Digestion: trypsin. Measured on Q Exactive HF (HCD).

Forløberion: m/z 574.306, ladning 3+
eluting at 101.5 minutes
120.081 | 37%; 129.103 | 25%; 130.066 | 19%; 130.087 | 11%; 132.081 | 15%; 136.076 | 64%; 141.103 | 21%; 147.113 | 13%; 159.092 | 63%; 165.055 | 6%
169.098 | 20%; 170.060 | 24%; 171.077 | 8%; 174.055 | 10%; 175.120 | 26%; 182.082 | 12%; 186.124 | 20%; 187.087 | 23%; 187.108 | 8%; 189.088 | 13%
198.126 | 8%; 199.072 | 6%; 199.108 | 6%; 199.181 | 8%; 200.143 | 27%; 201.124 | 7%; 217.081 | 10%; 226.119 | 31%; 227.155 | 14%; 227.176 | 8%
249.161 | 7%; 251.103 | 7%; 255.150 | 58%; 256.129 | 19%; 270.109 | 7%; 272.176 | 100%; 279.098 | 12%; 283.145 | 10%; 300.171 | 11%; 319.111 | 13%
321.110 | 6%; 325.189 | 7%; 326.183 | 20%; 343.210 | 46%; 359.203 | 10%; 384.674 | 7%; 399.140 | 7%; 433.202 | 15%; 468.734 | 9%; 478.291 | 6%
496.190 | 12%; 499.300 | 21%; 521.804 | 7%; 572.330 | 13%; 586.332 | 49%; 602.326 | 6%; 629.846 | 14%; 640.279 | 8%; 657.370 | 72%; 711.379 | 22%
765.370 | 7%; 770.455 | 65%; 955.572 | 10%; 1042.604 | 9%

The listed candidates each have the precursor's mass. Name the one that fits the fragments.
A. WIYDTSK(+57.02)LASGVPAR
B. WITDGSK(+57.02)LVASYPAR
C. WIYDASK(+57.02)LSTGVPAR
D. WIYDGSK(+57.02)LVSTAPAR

A, i.e. WIYDTSK(+57.02)LASGVPAR. Matched b and y ions stand at 14 for A, 4 for B, 7 for C and 7 for D.

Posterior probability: 0.90
Marked peaks: imm Y = 136.076, internal PA-CO = 141.103, imm W = 159.092, internal PA = 169.098, internal TS-H2O = 171.077, y1 = 175.120, internal TS = 189.088, internal DT-H2O = 199.072, internal DT = 217.081, internal YD-CO = 251.103, a2 = 272.176, internal YD = 279.098, b2 = 300.171, internal GVPA = 325.189, y3-NH3 = 326.183, y3 = 343.210, y9++ = 478.291, y5 = 499.300, y10++ = 521.804, y11++ = 572.330, y6 = 586.332, y12++ = 629.846, y7 = 657.370, y13++ = 711.379, y8 = 770.455, y9 = 955.572, y10 = 1042.604